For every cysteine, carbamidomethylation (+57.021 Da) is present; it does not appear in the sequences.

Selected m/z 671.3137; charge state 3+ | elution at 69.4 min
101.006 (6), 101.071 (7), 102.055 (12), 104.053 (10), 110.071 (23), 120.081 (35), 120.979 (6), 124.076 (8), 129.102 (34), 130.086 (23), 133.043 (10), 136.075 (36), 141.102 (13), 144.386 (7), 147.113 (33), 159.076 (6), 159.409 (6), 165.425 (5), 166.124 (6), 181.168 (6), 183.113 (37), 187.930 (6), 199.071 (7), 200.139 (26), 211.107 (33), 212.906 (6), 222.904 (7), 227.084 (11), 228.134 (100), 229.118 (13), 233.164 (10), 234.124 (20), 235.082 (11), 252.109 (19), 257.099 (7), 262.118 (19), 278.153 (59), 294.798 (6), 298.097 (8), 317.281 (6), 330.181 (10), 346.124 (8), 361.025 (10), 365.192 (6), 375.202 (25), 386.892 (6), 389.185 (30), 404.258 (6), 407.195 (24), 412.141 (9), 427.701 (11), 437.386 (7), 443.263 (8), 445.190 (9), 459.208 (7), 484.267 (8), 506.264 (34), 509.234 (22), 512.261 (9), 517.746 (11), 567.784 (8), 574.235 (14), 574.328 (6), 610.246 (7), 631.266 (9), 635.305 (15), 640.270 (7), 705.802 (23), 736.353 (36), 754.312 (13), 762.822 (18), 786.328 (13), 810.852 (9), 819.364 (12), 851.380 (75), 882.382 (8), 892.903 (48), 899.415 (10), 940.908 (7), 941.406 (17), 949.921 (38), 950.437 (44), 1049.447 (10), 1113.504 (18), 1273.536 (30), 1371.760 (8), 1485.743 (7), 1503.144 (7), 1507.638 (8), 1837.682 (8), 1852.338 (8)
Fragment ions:
- y1+, 147.113
- y2+, 278.153
- y3+, 407.195
- y4+, 506.264
- y5+, 635.305
- y6+, 736.353
- y7+, 851.380
- y8+, 950.437
- y9+, 1113.504
- y10+, 1273.536
- y11++, 705.802
- y12++, 762.822
- y13++, 819.364
- y14++, 892.903
- y15++, 949.921
- b2+, 228.134
- b3+, 375.202
- b7+, 899.415
- y1-H2O+, 129.102
- y1-NH3+, 130.086
- y3-H2O+, 389.185
- y12-NH3++, 754.312
- y13-NH3++, 810.852
- y15-H2O++, 940.908
- y15-NH3++, 941.406
- b2-NH3+, 211.107
- b7-NH3+, 882.382
- a2+, 200.139
- internal-EV, 229.118
- internal-NF-CO, 234.124
- internal-NH, 252.109
- internal-NF, 262.118
- internal-HC, 298.097
- internal-DTE, 346.124
- internal-LNH, 365.192
- internal-NHC, 412.141
- internal-VDTE, 445.190
- internal-TEVE, 459.208
- internal-FLNH, 512.261
- imm E, 102.055
- imm M, 104.053
- imm H, 110.071
- imm F, 120.081
- imm C(cam), 133.043
- imm Y, 136.075
Hits:
1. INFLNHCYVDTEVEMK, very high
Elemental formula: C88H134N22O28S2
Calculated monoisotopic mass: 2010.9179 Da
Share of listed intensity explained: 73%
Backbone bonds with an ion: 15 of 15
Neutral mass: 2010.919 Da
Cleavage: one end was not made by the enzyme
Stretches of unproven order: none

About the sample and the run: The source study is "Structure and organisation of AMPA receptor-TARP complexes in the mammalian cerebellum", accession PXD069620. Biological source: Sus scrofa domesticus. Experimental condition: material: cerebellar synaptosome AMPA receptor complexes; treatment: GluA4 nanobody (Nb74) pull-down. Enzyme: trypsin. For these measurements the instrument was Q Exactive Plus and fragmentation was done by HCD.